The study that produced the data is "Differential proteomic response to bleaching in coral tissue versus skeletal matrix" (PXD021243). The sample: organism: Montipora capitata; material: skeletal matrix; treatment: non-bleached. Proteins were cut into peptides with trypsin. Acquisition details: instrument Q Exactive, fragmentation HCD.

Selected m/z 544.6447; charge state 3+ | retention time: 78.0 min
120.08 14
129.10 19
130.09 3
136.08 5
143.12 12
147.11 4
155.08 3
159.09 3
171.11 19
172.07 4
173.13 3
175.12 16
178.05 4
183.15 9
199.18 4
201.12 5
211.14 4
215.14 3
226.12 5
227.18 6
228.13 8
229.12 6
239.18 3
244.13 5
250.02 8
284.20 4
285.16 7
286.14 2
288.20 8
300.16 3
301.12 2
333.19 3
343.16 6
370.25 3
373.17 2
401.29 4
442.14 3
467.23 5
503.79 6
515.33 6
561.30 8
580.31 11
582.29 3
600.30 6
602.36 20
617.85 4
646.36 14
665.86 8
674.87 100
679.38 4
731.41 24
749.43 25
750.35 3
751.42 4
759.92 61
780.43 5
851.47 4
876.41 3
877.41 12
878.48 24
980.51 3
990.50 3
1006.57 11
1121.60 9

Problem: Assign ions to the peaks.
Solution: 674.87 y12²⁺, 759.92 y14²⁺, 749.43 y6, 878.48 y7, 731.41 y13²⁺, 602.36 y5, 171.11 b2, 175.12 y1, 120.08 imm. F, 646.36 y11²⁺, 143.12 a2, 1006.57 y8, 1121.60 y9, 561.30 y9²⁺, 228.13 internal NI, 665.86 y12-H2O²⁺, 288.20 y2, 285.16 internal GIGG, 503.79 y8²⁺, 229.12 internal LD, 227.18 internal II, 515.33 y4, 343.16 internal GGLD, 244.13 internal DK, 201.12 internal LD-CO, 284.20 b3, 617.85 y10²⁺, 199.18 internal II-CO, 401.29 y3, 373.17 internal DKE, 286.14 internal GLD

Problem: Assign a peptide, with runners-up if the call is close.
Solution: LGIGGLDKEFSNIIR
Assignment confidence: almost certain
Also possible: -

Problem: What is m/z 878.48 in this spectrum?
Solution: The ion observed at m/z 878.48 is y7. It represents the last 7 residues (EFSNIIR), charge 1+.

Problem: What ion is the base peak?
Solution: The peak at m/z 674.87 is the ion y12²⁺, which here means the last 12 residues (GGLDKEFSNIIR), charge 2+.